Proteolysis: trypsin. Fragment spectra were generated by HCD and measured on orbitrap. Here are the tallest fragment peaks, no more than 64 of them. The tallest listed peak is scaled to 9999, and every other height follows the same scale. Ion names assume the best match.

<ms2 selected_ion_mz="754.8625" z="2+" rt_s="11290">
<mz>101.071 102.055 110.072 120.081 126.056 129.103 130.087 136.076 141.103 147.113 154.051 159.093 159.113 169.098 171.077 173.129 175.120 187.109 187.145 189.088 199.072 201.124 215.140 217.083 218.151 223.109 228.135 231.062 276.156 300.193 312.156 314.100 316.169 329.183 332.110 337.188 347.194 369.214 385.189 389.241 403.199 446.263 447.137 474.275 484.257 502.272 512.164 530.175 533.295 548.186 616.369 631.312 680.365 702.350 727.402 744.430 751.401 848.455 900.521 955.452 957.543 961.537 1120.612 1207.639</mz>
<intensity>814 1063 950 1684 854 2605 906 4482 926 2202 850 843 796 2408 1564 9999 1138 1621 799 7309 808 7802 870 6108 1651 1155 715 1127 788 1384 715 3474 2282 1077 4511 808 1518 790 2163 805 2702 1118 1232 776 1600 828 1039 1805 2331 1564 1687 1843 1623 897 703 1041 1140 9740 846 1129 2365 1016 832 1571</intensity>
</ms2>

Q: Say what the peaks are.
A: 147.113: y1, 218.151: y2, 347.194: y3, 446.263: y4, 533.295: y5, 680.365: y6, 751.401: y7, 848.455: y8, 961.537: y9, 217.083: b2, 332.110: b3, 447.137: b4, 548.186: b5, 129.103: y1-H2O, 130.087: y1-NH3, 201.124: y2-NH3, 329.183: y3-H2O, 199.072: b2-H2O, 314.100: b3-H2O, 530.175: b5-H2O, 189.088: a2, 141.103: internal PA-CO, 159.113: internal SV-CO, 169.098: internal PA, 187.109: internal SV, 187.145: internal TL-CO, 215.140: internal TL, 231.062: internal DD, 316.169: internal PAF, 403.199: internal PAFS, 502.272: internal PAFSV, 631.312: internal PAFSVE, 102.055: imm E, 120.081: imm F

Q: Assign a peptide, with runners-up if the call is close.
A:
* SEDDTLPAFSVEAK 0.99